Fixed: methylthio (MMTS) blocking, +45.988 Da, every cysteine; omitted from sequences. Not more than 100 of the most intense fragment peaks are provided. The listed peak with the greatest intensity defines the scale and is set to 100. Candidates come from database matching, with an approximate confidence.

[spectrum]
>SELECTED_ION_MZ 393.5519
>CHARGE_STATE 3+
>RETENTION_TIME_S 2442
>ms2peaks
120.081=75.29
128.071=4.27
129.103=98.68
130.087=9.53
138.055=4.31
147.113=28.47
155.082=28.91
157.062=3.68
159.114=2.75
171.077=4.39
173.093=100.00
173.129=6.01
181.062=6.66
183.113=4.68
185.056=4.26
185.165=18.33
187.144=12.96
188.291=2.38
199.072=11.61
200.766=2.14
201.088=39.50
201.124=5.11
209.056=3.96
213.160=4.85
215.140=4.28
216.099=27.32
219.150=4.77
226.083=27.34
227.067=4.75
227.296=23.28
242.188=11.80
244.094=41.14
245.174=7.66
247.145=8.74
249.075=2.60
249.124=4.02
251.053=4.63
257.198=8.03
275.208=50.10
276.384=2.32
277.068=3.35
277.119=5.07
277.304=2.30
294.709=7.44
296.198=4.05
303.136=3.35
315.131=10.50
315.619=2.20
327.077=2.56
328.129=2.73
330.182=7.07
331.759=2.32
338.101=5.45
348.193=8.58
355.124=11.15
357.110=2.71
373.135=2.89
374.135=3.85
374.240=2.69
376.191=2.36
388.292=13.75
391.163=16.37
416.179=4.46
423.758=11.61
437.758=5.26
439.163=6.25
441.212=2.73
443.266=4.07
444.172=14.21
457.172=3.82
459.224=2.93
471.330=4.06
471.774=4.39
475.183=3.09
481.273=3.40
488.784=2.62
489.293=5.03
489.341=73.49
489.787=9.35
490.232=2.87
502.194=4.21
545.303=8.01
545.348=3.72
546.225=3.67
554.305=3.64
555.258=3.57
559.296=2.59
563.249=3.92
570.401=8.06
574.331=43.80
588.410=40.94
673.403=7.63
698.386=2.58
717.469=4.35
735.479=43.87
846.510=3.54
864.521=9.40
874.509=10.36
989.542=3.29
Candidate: AENEFVTLKK
Chance of being right: 0.50
Also possible: AENEFVTIKK - 0.50
The sequence fits with Ile and with Leu.
Assignments, taking the likeliest candidate: 120.081 is F immonium, 129.103 is y1-H2O, 130.087 is y1-NH3, 147.113 is y1, 173.093 is a2, 173.129 is VT-CO internal, 183.113 is VT-H2O internal, 187.144 is TL-CO internal, 201.088 is b2, 201.124 is VT internal, 215.140 is TL internal, 216.099 is EN-CO internal, 219.150 is FV-CO internal, 226.083 is EN-H2O internal, 242.188 is LK internal, 244.094 is EN internal, 245.174 is y4(2+), 247.145 is FV internal, 249.124 is EF-CO internal, 257.198 is y2-H2O, 275.208 is y2, 277.119 is EF internal, 294.709 is y5(2+), 315.131 is b3, 330.182 is FVT-H2O internal, 348.193 is FVT internal, 355.124 is ENE-H2O internal, 373.135 is ENE internal, 376.191 is EFV internal, 388.292 is y3, 391.163 is NEF internal, 416.179 is a4, 423.758 is y7-H2O(2+), 444.172 is b4, 471.330 is y4-H2O, 481.273 is y8-NH3(2+), 489.341 is y4, 489.787 is y8(2+), 490.232 is NEFV internal, 545.303 is y9-H2O(2+), 554.305 is y9(2+), 570.401 is y5-H2O, 588.410 is y5, 717.469 is y6-H2O, 735.479 is y6, 846.510 is y7-H2O, 864.521 is y7

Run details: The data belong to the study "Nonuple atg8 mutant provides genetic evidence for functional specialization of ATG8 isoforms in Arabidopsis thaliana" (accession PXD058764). organism=Arabidopsis thaliana. Sample conditions: strain: Col-0; material: seedlings, 7-day-old; extract: streptavidin pull-down of biotinylated proteins, on-bead trypsin digest. Peptides were produced with trypsin as the protease. Fragment spectra were generated by HCD and measured on Orbitrap Exploris 480.